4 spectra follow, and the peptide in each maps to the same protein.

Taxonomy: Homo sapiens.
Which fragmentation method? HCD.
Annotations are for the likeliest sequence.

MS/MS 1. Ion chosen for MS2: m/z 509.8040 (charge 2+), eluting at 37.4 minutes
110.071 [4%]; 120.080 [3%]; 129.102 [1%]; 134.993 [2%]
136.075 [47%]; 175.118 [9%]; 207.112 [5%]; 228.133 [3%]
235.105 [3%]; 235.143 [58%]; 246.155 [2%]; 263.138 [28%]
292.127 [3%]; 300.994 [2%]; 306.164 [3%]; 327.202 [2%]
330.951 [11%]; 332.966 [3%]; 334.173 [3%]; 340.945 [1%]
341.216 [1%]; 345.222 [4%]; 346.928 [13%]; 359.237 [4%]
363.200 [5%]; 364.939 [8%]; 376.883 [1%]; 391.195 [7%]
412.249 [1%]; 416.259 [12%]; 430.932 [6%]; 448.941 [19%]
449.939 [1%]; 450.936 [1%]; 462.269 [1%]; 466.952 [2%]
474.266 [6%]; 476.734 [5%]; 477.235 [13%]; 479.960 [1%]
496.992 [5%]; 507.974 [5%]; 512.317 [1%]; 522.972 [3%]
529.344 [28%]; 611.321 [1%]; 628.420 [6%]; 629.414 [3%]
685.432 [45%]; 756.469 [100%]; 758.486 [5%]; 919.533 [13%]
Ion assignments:
- 136.075: immonium Y
- 175.118: y1
- 207.112: int YA-CO
- 228.133: int AGV
- 235.105: int YA
- 235.143: a2
- 246.155: y2
- 263.138: b2
- 292.127: int YAG
- 334.173: b3
- 341.216: int AGVL
- 345.222: y3
- 363.200: a4
- 391.195: b4
- 416.259: y4
- 512.317: y5-NH3
- 529.344: y5
- 685.432: y7
- 756.469: y8
- 919.533: y9
Rank 1: VYAGVLAVAR (99%)

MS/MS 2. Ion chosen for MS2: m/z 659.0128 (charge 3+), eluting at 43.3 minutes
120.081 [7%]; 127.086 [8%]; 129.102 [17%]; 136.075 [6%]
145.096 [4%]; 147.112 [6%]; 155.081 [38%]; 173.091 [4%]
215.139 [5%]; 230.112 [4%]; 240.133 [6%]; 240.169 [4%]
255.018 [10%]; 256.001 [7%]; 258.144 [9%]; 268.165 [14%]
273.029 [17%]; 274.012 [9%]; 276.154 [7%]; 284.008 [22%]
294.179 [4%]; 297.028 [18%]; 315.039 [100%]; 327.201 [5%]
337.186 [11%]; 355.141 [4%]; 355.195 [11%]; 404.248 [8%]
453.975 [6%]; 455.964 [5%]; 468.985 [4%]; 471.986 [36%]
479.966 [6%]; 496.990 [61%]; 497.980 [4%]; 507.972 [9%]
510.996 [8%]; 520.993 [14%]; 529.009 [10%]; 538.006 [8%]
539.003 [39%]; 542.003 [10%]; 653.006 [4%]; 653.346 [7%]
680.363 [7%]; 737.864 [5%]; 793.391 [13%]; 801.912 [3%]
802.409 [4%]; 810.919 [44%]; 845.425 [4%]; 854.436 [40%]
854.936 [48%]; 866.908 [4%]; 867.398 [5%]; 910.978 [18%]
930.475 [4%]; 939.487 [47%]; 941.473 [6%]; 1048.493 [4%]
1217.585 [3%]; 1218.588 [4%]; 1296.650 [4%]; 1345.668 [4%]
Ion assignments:
- 120.081: immonium F
- 127.086: a2
- 129.102: y1-H2O
- 147.112: y1
- 155.081: b2
- 240.169: a3
- 258.144: y2-H2O
- 268.165: b3
- 276.154: y2
- 327.201: a4
- 337.186: b4-H2O
- 355.195: b4
- 404.248: y3
- 653.006: parent-H2O 3+
- 680.363: y5
- 801.912: y14-H2O 2+
- 802.409: y14-NH3 2+
- 810.919: y14 2+
- 845.425: y15-H2O 2+
- 854.436: y15 2+
- 854.936: y15 2+ iso1
- 910.978: y16 2+
- 930.475: y17-H2O 2+
- 939.487: y17 2+
- 1296.650: y11
Rank 1: PGLSPARPLFGSDFEKEK (99%)

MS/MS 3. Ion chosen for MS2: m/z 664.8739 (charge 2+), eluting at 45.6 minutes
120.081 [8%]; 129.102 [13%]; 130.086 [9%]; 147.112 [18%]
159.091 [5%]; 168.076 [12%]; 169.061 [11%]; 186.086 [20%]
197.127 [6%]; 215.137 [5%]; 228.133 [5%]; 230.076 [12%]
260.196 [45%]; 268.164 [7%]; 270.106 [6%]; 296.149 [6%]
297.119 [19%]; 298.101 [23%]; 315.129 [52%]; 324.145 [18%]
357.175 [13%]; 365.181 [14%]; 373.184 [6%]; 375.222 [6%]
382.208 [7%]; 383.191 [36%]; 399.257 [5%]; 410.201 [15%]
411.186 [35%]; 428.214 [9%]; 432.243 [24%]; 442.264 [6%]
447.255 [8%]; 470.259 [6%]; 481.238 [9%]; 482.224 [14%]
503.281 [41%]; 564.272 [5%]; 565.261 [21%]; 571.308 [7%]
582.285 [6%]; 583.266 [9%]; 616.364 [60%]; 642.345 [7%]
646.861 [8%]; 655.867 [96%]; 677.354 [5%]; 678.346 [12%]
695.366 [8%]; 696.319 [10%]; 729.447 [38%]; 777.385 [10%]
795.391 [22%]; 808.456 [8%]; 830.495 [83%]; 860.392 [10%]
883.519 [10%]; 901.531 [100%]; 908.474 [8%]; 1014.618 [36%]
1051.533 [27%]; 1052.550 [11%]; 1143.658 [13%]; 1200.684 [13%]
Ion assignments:
- 129.102: y1-H2O
- 130.086: y1-NH3
- 147.112: y1
- 168.076: b2-H2O
- 169.061: b2-NH3
- 186.086: b2
- 197.127: int TI-H2O
- 215.137: int TI
- 260.196: y2
- 297.119: b3-H2O
- 298.101: b3-NH3
- 315.129: b3
- 357.175: int LAGD
- 375.222: y3
- 399.257: int IATI
- 410.201: b4-H2O
- 411.186: b4-NH3
- 428.214: b4
- 432.243: y4
- 442.264: y9-H2O 2+
- 481.238: b5-H2O
- 482.224: b5-NH3
- 503.281: y5
- 582.285: b6-H2O
- 583.266: b6-NH3
- 616.364: y6
- 655.867: parent-H2O 2+
- 695.366: b7-H2O
- 729.447: y7
- 808.456: b8-H2O
- 830.495: y8
- 883.519: y9-H2O
- 901.531: y9
- 1014.618: y10
- 1051.533: b11-H2O
- 1143.658: y11
- 1200.684: y12
Rank 1: QGEIATILAGDIK (99%)

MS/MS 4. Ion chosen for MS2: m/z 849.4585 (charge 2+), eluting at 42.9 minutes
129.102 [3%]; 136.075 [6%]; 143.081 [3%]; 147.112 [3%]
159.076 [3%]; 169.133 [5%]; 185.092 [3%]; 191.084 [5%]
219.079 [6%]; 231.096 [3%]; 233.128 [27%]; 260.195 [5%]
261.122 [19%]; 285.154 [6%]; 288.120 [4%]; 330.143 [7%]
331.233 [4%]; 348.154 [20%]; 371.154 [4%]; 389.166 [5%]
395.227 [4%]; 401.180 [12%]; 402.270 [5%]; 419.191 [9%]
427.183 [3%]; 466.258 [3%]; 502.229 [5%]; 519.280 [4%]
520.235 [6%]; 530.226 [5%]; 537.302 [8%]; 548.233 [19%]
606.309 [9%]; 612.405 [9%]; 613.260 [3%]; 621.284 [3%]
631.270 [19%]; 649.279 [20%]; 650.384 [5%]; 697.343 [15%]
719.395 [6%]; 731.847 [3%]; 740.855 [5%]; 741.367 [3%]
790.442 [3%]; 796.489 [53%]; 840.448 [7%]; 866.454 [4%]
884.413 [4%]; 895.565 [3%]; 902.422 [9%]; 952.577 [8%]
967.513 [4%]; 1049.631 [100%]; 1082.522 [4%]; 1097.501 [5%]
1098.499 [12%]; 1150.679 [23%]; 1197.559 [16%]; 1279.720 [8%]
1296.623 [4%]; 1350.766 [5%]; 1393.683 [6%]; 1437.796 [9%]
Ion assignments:
- 129.102: y1-H2O
- 136.075: immonium Y
- 143.081: int AA
- 147.112: y1
- 159.076: int SA
- 185.092: int PS
- 231.096: int ET
- 233.128: a2
- 260.195: y2
- 261.122: b2
- 288.120: int SAE
- 330.143: b3-H2O
- 331.233: y3
- 348.154: b3
- 389.166: int SAET
- 395.227: int PSPI
- 401.180: b4-H2O
- 402.270: y4
- 419.191: b4
- 520.235: a5
- 530.226: b5-H2O
- 537.302: int PSPIAA
- 548.233: b5
- 612.405: y6
- 621.284: a6
- 631.270: b6-H2O
- 649.279: b6
- 719.395: y15 2+
- 796.489: y8
- 840.448: parent-H2O 2+
- 884.413: b9-H2O
- 895.565: y9
- 902.422: b9
- 952.577: y10
- 1049.631: y11
- 1150.679: y12
- 1279.720: y13
- 1350.766: y14
- 1437.796: y15
Rank 1: PYSAETPGVPSPIAALK (99%)

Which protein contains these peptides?
Interferon regulatory factor 2-binding protein 1 (IRF2BP1, Q8IU81).

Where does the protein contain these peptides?
PGLSPARPLFGSDFEKEK (183-200), VYAGVLAVAR (285-294), PYSAETPGVPSPIAALK (411-427), QGEIATILAGDIK (565-577).

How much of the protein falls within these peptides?
Coverage by residue: 58 of 584 (10%).